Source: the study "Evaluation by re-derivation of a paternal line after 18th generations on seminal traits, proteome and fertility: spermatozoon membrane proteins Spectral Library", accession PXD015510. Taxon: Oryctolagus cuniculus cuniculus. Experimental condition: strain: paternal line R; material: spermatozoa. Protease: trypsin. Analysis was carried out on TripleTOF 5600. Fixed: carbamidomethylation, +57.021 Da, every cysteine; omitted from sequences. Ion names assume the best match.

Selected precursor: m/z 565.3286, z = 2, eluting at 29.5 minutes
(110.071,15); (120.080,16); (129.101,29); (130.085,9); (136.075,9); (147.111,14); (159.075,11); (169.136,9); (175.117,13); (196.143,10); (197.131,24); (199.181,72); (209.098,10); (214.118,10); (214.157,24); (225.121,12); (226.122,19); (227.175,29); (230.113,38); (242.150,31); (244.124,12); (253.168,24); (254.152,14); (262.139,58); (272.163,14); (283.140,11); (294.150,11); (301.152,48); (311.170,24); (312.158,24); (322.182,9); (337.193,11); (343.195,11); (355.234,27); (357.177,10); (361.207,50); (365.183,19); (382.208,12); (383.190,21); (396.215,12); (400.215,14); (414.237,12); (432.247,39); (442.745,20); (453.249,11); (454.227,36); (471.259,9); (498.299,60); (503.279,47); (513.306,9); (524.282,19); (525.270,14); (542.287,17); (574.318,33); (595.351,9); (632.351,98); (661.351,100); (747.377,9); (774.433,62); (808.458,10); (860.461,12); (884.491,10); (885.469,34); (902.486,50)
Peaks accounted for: y5 = 632.351; b4 = 498.299; b2-NH3 = 253.168; y6-H2O++ = 365.183; immonium F = 120.080; y1 = 175.117; b7-NH3++ = 396.215; y7 = 860.461; b7 = 808.458; b5 = 595.351; y6 = 747.377; y2 = 322.182
Interpretation: LRIDPVNFR, 99%
Modified residues: none
Elemental formula: C51H84N16O13
Calculated mass: 1128.6404 Da
Mass error: +2.0 ppm
Bond coverage: 6 of 8
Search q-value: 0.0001
Precursor neutral mass: 1128.643 Da
Order not fixed by the main ion series: L1-R2, V6-N7